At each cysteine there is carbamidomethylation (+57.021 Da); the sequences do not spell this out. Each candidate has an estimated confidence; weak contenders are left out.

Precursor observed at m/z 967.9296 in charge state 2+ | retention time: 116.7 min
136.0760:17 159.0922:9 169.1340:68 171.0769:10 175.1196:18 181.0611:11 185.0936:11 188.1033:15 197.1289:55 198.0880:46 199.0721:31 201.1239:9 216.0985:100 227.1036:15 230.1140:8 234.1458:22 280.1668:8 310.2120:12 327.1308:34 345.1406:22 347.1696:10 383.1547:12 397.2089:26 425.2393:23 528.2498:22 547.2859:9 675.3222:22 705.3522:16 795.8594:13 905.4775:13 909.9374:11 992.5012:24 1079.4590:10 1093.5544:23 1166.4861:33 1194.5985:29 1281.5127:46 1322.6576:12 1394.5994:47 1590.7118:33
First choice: NTEPVLDSD[Dehydrated]GSYFMYSK
Est. probability: 45%
Other possibilities: NTEPVLDSDGS[Dehydrated]YFMYSK [35%]; NTEPVLDS[Dehydrated]DGSYFMYSK [5%]; something else [15%]
The site of the modification is ambiguous.
Observed mass: 1933.845 Da
Fragment matches for the leading candidate: 216.10 (b2), 169.13 (int. PV-28), 197.13 (int. PV), 1394.60 (y12), 198.09 (b2-18), 1281.51 (y11), 327.13 (b3-18), 1166.49 (y10), 1590.71 (y14), 199.07 (b2-17), 397.21 (y3), 425.24 (int. PVLD), 234.15 (y2), 345.14 (b3), 528.25 (y4), 675.32 (y5), 136.08 (imm Y), 188.10 (a2), 227.10 (int. EP), 795.86 (y14^2+), 310.21 (int. PVL), 1079.46 (y9)

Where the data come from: The proteins underwent trypsin digestion. Precursors were fragmented using HCD; instrument: Q Exactive HF.